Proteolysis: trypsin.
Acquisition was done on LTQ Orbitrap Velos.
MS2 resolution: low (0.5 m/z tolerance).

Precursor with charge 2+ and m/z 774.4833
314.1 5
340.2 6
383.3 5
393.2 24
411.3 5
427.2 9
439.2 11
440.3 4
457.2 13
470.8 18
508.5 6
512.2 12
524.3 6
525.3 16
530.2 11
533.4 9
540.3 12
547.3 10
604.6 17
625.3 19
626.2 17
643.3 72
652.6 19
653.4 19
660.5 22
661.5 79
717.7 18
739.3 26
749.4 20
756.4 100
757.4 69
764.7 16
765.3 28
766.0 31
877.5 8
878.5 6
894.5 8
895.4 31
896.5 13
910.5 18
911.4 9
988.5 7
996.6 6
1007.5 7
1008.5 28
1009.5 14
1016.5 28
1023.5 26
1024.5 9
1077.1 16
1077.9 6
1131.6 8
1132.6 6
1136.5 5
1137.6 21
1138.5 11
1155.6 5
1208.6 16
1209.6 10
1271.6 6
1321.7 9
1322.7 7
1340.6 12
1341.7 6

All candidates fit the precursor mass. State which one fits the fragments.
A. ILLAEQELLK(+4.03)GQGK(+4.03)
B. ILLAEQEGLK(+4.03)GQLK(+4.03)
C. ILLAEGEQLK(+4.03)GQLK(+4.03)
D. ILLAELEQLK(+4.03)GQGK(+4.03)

It's D: ILLAELEQLK(+4.03)GQGK(+4.03). Match counts for b and y ions: 16 for A, 11 for B, 11 for C and 20 for D.

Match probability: 99%
Assignments:
y12++ 661.5
y8+ 895.4
y9+ 1008.5
parent-H2O++ 765.3
b9+ 1023.5
y4+ or b4-H2O+ 393.2
y10+ 1137.6
b6+ 653.4
a6+ 625.3
b8+ 910.5
y11+ 1208.6
y5+ 525.3
y9+ M+1 1009.5
y8+ M+1 896.5
b5+ 540.3
b12+ 1340.6
a5+ 512.2
y10+ M+1 1138.5
y11+ M+1 1209.6
b8+ M+1 911.4
y12+ 1321.7
b9+ M+1 1024.5
y8-H2O+ 877.5
b3+ 340.2
b12+ M+1 1341.7
b4+ 411.3
b10+ 1155.6
a4+ 383.3